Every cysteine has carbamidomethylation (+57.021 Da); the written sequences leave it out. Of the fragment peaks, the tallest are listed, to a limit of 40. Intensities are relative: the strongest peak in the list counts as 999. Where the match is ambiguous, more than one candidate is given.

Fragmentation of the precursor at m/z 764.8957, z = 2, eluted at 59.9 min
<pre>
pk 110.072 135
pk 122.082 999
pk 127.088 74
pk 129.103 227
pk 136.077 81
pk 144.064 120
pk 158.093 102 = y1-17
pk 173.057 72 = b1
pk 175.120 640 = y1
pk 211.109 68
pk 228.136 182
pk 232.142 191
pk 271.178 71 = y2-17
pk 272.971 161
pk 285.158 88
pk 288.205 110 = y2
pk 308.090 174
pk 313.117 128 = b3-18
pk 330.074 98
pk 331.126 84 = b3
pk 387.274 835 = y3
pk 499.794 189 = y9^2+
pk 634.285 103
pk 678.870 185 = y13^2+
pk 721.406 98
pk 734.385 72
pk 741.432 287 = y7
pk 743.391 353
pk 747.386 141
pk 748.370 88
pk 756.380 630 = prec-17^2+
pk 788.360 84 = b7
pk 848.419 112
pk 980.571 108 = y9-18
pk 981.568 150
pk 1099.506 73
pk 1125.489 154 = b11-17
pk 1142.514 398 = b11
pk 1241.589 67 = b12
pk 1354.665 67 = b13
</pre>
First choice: [Carbamyl]-ESAAETRPAADVIR
Chance of being right: 85%
Formula: C62H105N21O24; Calculated mass: 1527.7641 Da; Matched intensity: 53%; Bond coverage: 7 of 13; Source protein: Uncharacterized protein (8035856, B7Q4P0); Organism: Ixodes scapularis

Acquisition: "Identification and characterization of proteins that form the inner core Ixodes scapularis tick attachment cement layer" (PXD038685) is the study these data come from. Species in the dataset: Ixodes scapularis and Oryctolagus cuniculus. Laser-captured cement from skin cryosections extracted in urea buffer, reduced (TCEP), alkylated (iodoacetamide), trypsin-digested in solution; nanoflow reversed-phase C18 LC-MS/MS on Easy NanoLC II with Q Exactive, searched against tick and rabbit proteins. Sample details: extract: urea protein extract, trypsin digest. Digestion of the proteins employed trypsin. Acquisition was done on Q Exactive HF.